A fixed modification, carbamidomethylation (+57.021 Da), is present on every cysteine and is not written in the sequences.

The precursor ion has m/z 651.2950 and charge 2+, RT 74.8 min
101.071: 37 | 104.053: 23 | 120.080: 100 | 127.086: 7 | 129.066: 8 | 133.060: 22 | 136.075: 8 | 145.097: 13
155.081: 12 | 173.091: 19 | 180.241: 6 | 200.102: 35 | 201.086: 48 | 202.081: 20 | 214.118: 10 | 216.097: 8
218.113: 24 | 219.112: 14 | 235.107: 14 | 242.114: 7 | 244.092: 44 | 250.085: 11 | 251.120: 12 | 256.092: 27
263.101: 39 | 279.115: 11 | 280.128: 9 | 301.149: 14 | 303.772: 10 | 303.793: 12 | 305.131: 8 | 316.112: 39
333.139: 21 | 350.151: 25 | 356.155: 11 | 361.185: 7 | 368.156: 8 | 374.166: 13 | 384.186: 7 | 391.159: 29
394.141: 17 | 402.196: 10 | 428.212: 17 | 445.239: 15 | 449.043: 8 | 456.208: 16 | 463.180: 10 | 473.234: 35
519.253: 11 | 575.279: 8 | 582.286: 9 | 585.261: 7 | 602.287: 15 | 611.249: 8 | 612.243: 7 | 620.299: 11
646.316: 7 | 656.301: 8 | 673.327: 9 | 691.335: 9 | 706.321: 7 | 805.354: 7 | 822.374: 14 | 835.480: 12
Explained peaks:
mz,ion
101.071,imm Q
104.053,imm M
120.080,imm F
145.097,a_2
155.081,b_2-H2O
173.091,b_2
200.102,y_2-H2O
201.086,y_2-NH3
202.081,internal SN
214.118,internal NV
216.097,internal DQ-CO
218.113,y_2
219.112,internal FA
235.107,internal FD-CO
242.114,b_3-H2O
244.092,internal DQ
251.120,internal MF-CO
263.101,internal FD
279.115,internal MF
301.149,internal SNV
316.112,y_3-NH3
333.139,y_3
350.151,internal FAM
356.155,b_4-H2O
361.185,internal NVF
374.166,b_4
391.159,internal FDQ
394.141,internal MFD
402.196,internal TSNV
445.239,a_5
456.208,b_5-NH3
463.180,y_4-NH3
473.234,b_5
602.287,b_6-H2O
611.249,y_5
620.299,b_6
673.327,b_7-H2O
691.335,b_7
805.354,b_8-NH3
822.374,b_8
Top hit: ATSNVFAMFDQA
Assignment confidence: 99%
Competing matches: -
Elemental formula: C57H84N14O19S | Precursor error: -0.3 ppm | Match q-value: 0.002 | Cleavage: one end was not made by the enzyme | Order not shown by the fragments: A1-T2, S3-N4, Q11-A12

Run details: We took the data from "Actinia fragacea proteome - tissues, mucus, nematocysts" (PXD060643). Sample from Actinia fragacea. Peptides were generated by digestion with trypsin. Mass spectrometer: Q Exactive HF. Fragmentation method: HCD.